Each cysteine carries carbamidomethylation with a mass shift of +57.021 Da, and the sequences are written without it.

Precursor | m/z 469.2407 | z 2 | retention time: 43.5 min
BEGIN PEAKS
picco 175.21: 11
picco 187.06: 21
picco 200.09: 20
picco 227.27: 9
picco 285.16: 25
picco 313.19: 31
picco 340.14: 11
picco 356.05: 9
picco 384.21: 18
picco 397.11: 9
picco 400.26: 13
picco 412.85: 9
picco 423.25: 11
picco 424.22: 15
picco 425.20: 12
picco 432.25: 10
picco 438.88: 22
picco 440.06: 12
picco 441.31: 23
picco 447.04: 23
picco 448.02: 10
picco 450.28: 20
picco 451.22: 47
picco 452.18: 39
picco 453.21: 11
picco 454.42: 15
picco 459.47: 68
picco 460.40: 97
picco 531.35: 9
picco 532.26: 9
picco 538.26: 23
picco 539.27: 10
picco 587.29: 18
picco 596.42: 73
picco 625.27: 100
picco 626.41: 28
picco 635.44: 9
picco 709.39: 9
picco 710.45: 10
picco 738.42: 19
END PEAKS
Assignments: 175.21 [y1 +R] | 538.26 [y4 +AYE] | 625.27 [y5 +S] | 738.42 [y6 +I] | 200.09 [b3 +AGA] | 313.19 [b4 +I] | 400.26 [b5 +S] | 285.16 [a4] | 460.40 [precursor-H2O++] | 539.27 [y4 isotope] | 626.41 [y5 isotope]
Match: AGAISAYER - confident
Theoretical neutral mass: 936.4665 Da; Share of listed intensity explained: 40%; Cleavages seen: 4 of 8; Source protein: Tetratricopeptide repeat protein (MXAN_3438, Q1D6T8); Species: Myxococcus xanthus

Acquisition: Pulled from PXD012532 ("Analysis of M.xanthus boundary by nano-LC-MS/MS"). This one is from Myxococcus xanthus DK 1622. Experimental condition: strain: DK1622; material: colony cells from interaction zone; medium: CTT agar (1.5%); pairing: wild type with wild type (non-boundary); genotype: wild type. Protein digestion was performed with trypsin. Acquired on LTQ Orbitrap Velos with CID. Low-resolution MS/MS; allow 0.5 m/z on fragment masses.